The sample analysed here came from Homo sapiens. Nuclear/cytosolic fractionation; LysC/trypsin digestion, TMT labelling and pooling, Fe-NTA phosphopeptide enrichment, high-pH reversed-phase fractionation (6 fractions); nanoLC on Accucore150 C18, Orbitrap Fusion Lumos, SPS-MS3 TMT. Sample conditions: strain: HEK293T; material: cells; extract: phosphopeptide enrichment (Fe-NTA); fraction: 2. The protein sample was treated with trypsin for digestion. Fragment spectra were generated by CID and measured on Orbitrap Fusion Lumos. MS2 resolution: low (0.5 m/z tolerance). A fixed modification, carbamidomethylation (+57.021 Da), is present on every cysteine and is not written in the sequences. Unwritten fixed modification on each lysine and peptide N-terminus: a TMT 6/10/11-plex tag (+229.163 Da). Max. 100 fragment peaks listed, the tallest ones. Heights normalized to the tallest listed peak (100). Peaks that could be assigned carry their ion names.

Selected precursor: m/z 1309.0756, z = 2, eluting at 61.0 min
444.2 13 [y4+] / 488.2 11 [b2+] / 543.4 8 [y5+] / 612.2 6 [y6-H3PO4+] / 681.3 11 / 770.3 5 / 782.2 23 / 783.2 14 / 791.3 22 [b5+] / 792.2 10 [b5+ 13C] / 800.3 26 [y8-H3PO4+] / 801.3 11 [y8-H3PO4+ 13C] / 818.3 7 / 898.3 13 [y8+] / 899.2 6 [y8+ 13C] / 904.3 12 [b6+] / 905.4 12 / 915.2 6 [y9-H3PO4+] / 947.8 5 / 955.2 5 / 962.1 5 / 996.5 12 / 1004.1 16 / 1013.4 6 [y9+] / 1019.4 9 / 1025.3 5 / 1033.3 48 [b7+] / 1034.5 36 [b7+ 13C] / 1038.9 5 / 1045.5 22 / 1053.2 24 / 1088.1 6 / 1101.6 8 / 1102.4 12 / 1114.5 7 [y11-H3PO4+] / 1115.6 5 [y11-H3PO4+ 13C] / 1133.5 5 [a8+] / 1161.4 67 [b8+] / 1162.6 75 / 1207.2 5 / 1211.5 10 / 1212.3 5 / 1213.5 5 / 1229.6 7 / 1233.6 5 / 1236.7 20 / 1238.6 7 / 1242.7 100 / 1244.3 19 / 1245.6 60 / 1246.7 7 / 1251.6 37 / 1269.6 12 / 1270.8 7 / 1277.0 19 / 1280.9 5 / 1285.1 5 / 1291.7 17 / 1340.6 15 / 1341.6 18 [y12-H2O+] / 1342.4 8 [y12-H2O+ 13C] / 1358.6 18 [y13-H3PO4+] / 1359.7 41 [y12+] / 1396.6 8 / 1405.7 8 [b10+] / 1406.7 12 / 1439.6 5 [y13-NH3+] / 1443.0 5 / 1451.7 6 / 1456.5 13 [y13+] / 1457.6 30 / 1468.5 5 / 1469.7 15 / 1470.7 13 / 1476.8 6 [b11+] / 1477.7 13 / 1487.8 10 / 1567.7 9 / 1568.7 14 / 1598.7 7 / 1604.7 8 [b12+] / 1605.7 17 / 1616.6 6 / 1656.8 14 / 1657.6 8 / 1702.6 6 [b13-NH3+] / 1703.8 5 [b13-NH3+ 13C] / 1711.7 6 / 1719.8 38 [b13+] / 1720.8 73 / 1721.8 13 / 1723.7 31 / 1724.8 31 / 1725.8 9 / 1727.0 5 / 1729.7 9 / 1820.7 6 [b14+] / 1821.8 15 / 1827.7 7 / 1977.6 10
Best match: EESSELEQPFAQDTSS(ph)VGPDR (moderate); alternatively EESSELEQPFAQDTS(ph)SVGPDR (very low)
Neutral mass: 2616.137 Da